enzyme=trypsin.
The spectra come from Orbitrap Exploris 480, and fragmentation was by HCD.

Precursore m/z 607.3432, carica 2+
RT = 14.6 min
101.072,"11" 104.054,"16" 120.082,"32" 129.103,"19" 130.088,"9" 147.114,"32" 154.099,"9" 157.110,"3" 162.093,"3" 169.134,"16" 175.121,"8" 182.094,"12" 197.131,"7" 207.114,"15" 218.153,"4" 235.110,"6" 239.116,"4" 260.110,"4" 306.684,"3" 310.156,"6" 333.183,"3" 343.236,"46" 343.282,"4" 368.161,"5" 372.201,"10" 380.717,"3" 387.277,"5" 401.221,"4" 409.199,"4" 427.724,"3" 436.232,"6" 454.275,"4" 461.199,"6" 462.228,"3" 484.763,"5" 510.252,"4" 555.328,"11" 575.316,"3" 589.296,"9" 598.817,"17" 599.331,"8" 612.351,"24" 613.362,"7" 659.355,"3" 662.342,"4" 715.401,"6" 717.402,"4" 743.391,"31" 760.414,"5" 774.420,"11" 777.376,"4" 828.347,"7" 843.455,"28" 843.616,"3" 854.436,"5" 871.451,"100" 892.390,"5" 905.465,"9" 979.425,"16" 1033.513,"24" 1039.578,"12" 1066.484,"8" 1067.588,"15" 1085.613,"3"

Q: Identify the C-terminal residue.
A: Lysine [K].

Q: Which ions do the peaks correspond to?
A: imm Q 101.072 | imm M 104.054 | y1-H2O+ 129.103 | y1-NH3+ 130.088 | y1+ 147.114 | int PV-CO 169.134 | int PV 197.131 | int MQ 260.110 | y3+ 343.236 | b7++ 372.201 | int VLGM 401.221 | b8++ 436.232 | b5+ 555.328 | b6+ 612.351 | y6+ 659.355 | a7+ 715.401 | b7+ 743.391 | a8+ 843.455 | b8+ 871.451

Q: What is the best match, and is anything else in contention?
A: RGEVLGMQPVK 0.99

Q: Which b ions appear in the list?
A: b5, b6, b7 and b8.

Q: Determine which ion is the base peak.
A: The peak at m/z 871.451 is assigned to b8+, which represents the first 8 residues (RGEVLGMQ), charge 1+.

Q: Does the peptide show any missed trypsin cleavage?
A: Total missed: 1 (after R1).